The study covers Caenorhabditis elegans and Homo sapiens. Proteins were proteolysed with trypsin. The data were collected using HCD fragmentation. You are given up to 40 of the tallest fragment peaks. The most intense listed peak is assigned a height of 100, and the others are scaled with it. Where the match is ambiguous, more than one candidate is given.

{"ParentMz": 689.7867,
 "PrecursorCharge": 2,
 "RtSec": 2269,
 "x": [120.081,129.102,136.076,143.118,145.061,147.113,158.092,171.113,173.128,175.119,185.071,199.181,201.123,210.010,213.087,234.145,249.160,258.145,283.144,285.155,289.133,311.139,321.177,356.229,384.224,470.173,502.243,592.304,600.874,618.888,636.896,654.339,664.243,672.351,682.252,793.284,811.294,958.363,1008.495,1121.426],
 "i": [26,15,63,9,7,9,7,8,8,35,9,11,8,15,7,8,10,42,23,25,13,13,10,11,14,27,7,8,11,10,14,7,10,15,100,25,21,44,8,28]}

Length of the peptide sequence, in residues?
12 amino acid residues.

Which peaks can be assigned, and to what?
147.113 (y1); 234.145 (y2); 321.177 (y3); 470.173 (y4); 682.252 (y6); 811.294 (y7); 958.363 (y8); 1121.426 (y9); 145.061 (b2); 258.145 (b3); 129.102 (y1-H2O); 664.243 (y6-H2O); 793.284 (y7-H2O); 143.118 (int. GI-CO); 171.113 (int. GI); 213.087 (int. PD); 283.144 (int. YF-CO); 311.139 (int. YF); 120.081 (immonium F); 136.076 (immonium Y)

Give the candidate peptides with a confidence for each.
SGIYFEPDC[+45.9877]SSK
Est. probability: 99%
Could also be: none in contention

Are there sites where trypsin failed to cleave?
Zero missed sites.

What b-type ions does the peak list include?
b2 and b3.

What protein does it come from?
Cathepsin L2 (CTSV, O60911, Homo sapiens), residues 262 to 273.

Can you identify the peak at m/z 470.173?
The annotation at m/z 470.173 is y4, which stands for the last 4 residues (CSSK), charge 1+.